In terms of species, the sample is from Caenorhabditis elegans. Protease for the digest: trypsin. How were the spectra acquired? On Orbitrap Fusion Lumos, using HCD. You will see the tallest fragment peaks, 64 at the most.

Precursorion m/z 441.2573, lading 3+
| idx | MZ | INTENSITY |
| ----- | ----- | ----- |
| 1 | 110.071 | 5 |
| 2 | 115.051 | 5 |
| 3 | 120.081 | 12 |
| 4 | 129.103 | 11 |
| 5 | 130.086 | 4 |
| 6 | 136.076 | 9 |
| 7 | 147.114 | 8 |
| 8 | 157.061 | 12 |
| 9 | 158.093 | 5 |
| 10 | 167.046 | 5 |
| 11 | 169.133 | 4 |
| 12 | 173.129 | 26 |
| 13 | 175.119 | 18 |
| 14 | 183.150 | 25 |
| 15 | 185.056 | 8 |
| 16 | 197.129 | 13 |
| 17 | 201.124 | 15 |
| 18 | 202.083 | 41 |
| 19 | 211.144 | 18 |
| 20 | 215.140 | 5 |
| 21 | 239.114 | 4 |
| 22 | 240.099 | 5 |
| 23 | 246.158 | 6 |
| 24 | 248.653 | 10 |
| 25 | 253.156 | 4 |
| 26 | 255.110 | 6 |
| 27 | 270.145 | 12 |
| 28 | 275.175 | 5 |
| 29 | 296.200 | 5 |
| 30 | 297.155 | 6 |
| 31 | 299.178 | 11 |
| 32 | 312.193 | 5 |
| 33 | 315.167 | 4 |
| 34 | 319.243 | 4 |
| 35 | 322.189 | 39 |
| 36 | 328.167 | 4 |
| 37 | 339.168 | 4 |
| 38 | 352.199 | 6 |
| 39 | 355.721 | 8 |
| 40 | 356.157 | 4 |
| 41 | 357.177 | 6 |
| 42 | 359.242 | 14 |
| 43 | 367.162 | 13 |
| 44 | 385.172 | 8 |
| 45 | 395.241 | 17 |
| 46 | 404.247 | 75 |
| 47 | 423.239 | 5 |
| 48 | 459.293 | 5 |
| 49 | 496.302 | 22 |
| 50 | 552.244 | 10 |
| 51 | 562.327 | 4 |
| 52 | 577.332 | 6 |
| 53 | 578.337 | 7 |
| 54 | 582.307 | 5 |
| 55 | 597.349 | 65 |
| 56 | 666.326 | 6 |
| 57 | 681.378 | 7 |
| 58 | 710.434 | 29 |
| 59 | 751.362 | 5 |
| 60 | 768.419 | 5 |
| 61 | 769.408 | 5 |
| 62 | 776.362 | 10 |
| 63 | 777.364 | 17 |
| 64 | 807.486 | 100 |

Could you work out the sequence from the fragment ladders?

Neutral precursor mass: 1320.750 Da, from m/z 441.2573 at charge 3+.

y ions: C-terminus first, starting mass water plus a proton (19.018):
y1 175.119: +156.101 = R
y2 246.158: +71.039 = A
y3 359.242: +113.084 = L/I
y4 496.302: +137.060 = H
y5 597.349: +101.047 = T
y6 710.434: +113.085 = L/I
y7 807.486: +97.052 = P
Subtract the last y ion from the whole peptide (MH+): 514.27 = a gap (residues unknown)

For the b series, read from the N-terminus and start from a proton (1.007):
b2 202.083: +201.076 = a mass that would fit N + S
b3 315.167: +113.084 = L/I

From b 315.167, y 807.486 and the neutral mass: 200.11 = a mass that would fit L/I + S, or T + V

These singly charged ions give only part of the sequence: [201.076]L[200.11]PLTHLAR. Any L could be I.

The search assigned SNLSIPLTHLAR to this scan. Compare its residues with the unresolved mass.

201.076 Da is SN, whose residues add up to 201.075.
200.11 Da is SI, whose residues add up to 200.116.
Its calculated mass is 1320.751 Da, and the precursor gives 1320.750.

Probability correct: 0.99
Ion assignments:
807.49	y_7
404.25	y_7(2+)
597.35	y_5
202.08	b_2
322.19	internal HLA
710.43	y_6
173.13	internal LS-28
183.15	internal IP-28
496.30	y_4
211.14	internal IP
175.12	y_1
395.24	y_7-18(2+)
201.12	internal LS
359.24	y_3
197.13	internal LT-18
299.18	y_5(2+)
248.65	y_4(2+)
185.06	b_2-17
355.72	y_6(2+)
385.17	b_4-17
352.20	internal LTH
246.16	y_2
297.16	b_3-18
312.19	internal PLT
110.07	imm. H
423.24	internal THLA
158.09	y_1-17
215.14	internal LT
315.17	b_3
239.11	internal TH